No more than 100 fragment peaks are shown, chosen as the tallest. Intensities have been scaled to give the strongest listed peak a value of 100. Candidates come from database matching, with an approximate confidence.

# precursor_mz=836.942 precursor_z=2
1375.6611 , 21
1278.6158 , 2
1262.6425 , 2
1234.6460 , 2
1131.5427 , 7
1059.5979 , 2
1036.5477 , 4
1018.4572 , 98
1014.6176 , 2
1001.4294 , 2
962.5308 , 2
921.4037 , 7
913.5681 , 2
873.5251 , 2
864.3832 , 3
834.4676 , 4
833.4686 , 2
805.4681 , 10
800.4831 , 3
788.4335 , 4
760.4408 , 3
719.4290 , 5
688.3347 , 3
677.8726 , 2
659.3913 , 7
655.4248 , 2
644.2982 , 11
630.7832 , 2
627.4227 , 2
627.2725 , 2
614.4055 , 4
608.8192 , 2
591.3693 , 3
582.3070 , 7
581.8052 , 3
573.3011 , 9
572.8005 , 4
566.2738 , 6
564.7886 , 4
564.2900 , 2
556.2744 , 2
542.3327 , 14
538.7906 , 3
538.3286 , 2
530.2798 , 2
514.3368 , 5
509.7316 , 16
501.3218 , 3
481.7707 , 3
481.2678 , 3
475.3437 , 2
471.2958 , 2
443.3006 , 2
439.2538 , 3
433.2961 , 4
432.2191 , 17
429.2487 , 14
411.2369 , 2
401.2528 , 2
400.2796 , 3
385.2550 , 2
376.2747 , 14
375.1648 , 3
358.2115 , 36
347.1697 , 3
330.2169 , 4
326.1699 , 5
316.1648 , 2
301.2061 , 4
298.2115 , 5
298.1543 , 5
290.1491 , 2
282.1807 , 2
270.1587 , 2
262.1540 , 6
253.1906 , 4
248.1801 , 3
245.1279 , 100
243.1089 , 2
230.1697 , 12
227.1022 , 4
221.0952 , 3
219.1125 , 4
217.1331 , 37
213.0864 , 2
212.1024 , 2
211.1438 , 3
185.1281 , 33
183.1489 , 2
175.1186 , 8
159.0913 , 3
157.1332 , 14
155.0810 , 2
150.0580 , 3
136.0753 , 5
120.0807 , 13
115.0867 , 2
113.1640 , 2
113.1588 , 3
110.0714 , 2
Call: ALIPFLPGGYPDQER
Confidence: almost certain
Not ruled out: none in contention
Mods: none
Chemical formula: C78H117N19O22
Theoretical neutral mass: 1671.8621 Da
Cleavages seen: 10 of 14
From protein: Tryptophan synthase alpha chain (trpA, A0ABX6NH40)
Position in protein: 20-34
Protein's organism: Oceanidesulfovibrio marinus
Precursor neutral mass: 1671.869 Da
Peak annotations: y1+ at 175.1186; y3+ at 432.2191; y5+ at 644.2982; y7+ at 864.3832; y8+ at 921.4037; y9+ at 1018.4572; y9++ at 509.7316; y10+ at 1131.5427; y10++ at 566.2738; y11+ at 1278.6158; y12+ at 1375.6611; y12++ at 688.3347; b2+ at 185.1281; b3+ at 298.2115; b5+ at 542.3327; y5-NH3+ at 627.2725; y9-NH3+ at 1001.4294; a2+ at 157.1332; a5+ at 514.3368; internal PGG at 212.1024; internal IPF at 358.2115; internal PGGY at 375.1648; internal LIPF at 471.2958; immonium F at 120.0807; immonium Y at 136.0753

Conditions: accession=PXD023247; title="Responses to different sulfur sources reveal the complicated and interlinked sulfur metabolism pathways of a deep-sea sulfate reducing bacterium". This one is from Oceanidesulfovibrio marinus. Sample details: run type: fraction series; strain: CS1; material: cells. enzyme=trypsin. Note that the data were acquired on Q Exactive Plus with HCD fragmentation.